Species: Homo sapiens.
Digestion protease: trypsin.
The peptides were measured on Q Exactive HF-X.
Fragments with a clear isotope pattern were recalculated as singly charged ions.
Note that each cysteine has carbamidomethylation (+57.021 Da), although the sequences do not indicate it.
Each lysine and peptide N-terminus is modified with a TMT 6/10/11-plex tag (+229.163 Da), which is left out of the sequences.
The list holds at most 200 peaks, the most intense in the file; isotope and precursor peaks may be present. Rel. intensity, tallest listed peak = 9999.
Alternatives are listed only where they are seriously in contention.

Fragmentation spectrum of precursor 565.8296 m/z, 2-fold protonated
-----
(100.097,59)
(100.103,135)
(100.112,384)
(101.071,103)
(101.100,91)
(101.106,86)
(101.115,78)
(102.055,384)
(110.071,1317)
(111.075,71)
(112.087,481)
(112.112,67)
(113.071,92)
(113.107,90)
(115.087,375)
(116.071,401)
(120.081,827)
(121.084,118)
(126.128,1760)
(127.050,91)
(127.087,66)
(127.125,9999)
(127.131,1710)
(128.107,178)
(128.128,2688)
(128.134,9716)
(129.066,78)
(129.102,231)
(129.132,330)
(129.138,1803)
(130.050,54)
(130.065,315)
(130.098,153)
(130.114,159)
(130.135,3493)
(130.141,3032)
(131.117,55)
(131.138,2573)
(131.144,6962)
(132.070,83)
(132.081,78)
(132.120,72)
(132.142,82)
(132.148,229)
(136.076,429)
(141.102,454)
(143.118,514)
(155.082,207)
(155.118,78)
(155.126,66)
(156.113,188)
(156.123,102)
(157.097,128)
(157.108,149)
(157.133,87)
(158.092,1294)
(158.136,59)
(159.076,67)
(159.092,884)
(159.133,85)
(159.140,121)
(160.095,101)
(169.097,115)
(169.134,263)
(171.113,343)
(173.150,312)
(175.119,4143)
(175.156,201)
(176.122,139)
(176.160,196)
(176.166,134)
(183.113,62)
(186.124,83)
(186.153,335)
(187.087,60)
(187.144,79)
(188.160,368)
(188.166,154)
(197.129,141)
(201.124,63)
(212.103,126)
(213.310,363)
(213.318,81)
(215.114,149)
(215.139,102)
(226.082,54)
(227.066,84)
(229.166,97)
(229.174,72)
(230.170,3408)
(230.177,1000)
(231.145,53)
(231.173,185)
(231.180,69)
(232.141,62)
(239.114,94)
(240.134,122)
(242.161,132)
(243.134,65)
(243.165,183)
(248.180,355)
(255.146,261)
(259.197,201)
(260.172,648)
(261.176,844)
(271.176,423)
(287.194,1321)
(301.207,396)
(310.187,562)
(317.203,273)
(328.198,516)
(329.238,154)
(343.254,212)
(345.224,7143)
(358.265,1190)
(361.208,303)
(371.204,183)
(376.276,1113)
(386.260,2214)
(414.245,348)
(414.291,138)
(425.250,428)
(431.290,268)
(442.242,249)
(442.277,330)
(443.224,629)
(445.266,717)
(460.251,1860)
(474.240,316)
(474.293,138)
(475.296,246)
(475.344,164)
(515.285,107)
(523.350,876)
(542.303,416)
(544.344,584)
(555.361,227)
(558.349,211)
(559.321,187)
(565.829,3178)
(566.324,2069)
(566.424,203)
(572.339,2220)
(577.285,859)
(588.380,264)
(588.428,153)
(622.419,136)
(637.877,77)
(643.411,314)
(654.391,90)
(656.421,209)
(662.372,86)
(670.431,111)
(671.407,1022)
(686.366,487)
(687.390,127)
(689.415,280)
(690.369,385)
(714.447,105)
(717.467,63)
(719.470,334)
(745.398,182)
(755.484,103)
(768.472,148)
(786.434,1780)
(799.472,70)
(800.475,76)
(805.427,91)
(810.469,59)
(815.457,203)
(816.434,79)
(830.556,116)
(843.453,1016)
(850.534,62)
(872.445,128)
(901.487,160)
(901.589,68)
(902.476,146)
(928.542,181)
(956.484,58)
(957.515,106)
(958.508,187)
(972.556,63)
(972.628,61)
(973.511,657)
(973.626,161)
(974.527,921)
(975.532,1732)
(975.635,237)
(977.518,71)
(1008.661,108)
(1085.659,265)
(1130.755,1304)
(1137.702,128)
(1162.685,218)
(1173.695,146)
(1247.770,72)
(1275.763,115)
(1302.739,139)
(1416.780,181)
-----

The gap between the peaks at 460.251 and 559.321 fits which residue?
The residue matching the gap of 99.070 is valine (V), residue mass 99.068.

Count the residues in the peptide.
8 residues.

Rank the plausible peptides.
  GVWVN[Deamidated]GLR | confident, 99%

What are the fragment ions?
reporter ion (127.125), reporter ion (128.134), y3 (345.224), reporter ion (131.144), y1 (175.119), reporter ion (130.135), tag ion (230.170), precursor²⁺ (565.829), reporter ion (130.141), reporter ion (128.128), reporter ion (131.138), b3 (572.339), b2 (386.260), y4 (460.251), reporter ion (129.138), b5 (786.434), reporter ion (126.128), reporter ion (127.131), b1 (287.194), y1-NH3 (158.092), a2 (358.265), b4 (671.407), b6 (843.453), imm(W) (159.092), y4-NH3 (443.224), a3 (544.344), y3-NH3 (328.198), internal GL-CO (143.118), imm(R-NH3) (112.087), y2-NH3 (271.176), internal GL (171.113), reporter ion (129.132), a4 (643.411), y4-H2O (442.242), a6 (815.457), a1 (259.197), y5 (559.321), tag ion isotope (231.173), y6 (745.398), y1-H2O (157.108), y1 isotope (176.122), imm(W) isotope (160.095)

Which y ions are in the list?
y1, y3, y4, y5 and y6.

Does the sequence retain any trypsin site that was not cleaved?
Zero missed sites.